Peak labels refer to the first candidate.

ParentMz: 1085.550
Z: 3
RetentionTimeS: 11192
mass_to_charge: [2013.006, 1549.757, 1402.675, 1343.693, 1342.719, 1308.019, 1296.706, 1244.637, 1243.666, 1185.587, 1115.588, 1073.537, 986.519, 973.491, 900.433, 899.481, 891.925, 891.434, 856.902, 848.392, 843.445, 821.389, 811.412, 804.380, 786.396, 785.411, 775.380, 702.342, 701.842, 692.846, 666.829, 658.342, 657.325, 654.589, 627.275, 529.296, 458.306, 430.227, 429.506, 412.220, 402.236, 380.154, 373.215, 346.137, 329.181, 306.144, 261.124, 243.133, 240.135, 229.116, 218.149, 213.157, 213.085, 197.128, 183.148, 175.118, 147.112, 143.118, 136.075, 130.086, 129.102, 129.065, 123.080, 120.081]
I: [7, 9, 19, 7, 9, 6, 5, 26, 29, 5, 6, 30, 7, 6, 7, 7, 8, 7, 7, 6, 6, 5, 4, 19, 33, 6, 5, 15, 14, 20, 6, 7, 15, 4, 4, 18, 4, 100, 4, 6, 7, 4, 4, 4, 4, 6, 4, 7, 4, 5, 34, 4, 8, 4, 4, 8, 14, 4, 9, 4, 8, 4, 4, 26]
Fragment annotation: [(147.112, "y1"), (218.149, "y2"), (430.227, "y4"), (529.296, "y5"), (658.342, "y6"), (786.396, "y8"), (899.481, "y9"), (986.519, "y10"), (1073.537, "y11"), (1243.666, "y13"), (1342.719, "y14"), (1115.588, "b10"), (1244.637, "b11"), (1402.675, "b13"), (701.842, "b13 2+"), (1549.757, "b14"), (775.380, "b14 2+"), (856.902, "b15 2+"), (900.433, "b16 2+"), (129.102, "y1-H2O"), (130.086, "y1-NH3"), (412.220, "y4-H2O"), (657.325, "b12-H2O 2+"), (692.846, "b13-H2O 2+"), (848.392, "b15-NH3 2+"), (891.434, "b16-H2O 2+"), (891.925, "b16-NH3 2+"), (129.065, "int(GA)"), (197.128, "int(VP)"), (213.085, "int(PD)"), (213.157, "int(IV)"), (229.116, "int(LD)"), (243.133, "int(LE)"), (306.144, "int(SAF)"), (329.181, "int(TNL)"), (702.342, "int(PFTNLE)"), (120.081, "imm(F)"), (136.075, "imm(Y)")]
Likeliest peptide: ASLDRPFTNLESAFYSIVGLSSLGAQ(deam)VPDAK (very high, 99%)
Modified residues: deamidation on Q26; Formula: C146H228N36O48; Explained intensity: 79%; Taxon: Homo sapiens

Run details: The sample was sourced from Homo sapiens. Peptides were produced with trypsin as the protease. Peptides were fragmented with HCD.